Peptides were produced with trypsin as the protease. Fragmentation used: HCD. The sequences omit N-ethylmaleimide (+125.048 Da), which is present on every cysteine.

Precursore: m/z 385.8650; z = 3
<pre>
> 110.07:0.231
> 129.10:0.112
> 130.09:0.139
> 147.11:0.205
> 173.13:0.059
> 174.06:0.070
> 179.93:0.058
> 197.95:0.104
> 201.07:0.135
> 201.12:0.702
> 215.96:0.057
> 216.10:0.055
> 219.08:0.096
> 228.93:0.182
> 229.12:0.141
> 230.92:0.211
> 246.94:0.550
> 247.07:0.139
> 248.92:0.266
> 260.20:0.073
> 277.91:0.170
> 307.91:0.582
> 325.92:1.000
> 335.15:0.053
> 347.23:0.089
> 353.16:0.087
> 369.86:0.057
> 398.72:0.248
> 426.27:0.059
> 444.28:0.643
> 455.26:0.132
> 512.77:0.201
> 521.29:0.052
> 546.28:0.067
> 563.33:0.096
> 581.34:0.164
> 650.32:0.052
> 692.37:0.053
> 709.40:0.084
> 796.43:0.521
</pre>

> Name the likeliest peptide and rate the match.
1) MDLSQHPSIK (prob. 99%)

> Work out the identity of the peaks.
y4 (444.28), y7 (796.43), y7(2+) (398.72), imm. H (110.07), y1 (147.11), y9(2+) (512.77), y5 (581.34), b2 (247.07), y1-NH3 (130.09), y8(2+) (455.26), y1-H2O (129.10), y5-H2O (563.33), a2 (219.08), y3 (347.23), int(SQH) (353.16), y6 (709.40), y2 (260.20), y4-H2O (426.27), y6-NH3 (692.37), int(SQH-H2O) (335.15)

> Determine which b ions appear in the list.
b2.

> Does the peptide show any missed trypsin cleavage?
None.

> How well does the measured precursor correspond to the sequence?
Computed m/z 385.8657, giving -1.9 ppm error.